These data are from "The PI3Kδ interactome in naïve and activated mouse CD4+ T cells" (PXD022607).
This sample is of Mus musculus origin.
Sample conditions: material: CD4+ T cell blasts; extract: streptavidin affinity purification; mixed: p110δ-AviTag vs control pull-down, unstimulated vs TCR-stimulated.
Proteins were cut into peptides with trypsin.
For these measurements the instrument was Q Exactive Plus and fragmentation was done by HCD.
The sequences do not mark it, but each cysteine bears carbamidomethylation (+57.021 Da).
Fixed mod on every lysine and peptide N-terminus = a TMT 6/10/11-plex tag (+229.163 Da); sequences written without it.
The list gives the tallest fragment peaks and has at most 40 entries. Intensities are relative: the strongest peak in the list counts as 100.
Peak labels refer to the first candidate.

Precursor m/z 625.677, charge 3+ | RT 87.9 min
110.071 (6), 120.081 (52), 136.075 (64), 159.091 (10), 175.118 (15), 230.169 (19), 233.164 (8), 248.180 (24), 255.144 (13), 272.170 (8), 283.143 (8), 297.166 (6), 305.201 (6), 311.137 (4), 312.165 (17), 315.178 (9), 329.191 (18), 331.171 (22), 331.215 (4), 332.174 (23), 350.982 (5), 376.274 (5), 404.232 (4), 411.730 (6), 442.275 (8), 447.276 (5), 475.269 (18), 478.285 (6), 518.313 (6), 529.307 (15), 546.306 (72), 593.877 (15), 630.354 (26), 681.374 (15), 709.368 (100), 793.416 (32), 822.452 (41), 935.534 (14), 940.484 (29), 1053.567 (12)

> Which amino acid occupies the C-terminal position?
R (arginine).

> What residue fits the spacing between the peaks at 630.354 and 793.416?
The gap comes to 163.062. The residue that fits is tyrosine (Y), residue mass 163.063.

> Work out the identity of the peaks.
175.12 = y(1), 272.17 = y(2), 329.19 = y(3), 442.28 = y(4), 529.31 = y(5), 630.35 = y(6), 793.42 = y(7), 940.48 = y(8), 1053.57 = y(9), 404.23 = b(2), 475.27 = b(3), 546.31 = b(4), 709.37 = b(5), 822.45 = b(6), 935.53 = b(7), 255.14 = y(2)-NH3, 312.17 = y(3)-NH3, 447.28 = a(3), 518.31 = a(4), 681.37 = a(5), 283.14 = FY-CO internal, 311.14 = FY internal, 120.08 = immonium F, 136.08 = immonium Y, 230.17 = whole tag

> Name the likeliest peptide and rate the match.
SSAAYILFYTSLGPR - 0.99

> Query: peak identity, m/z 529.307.
That's y(5) at m/z 529.307, in other words the last 5 residues (SLGPR), charge 1+.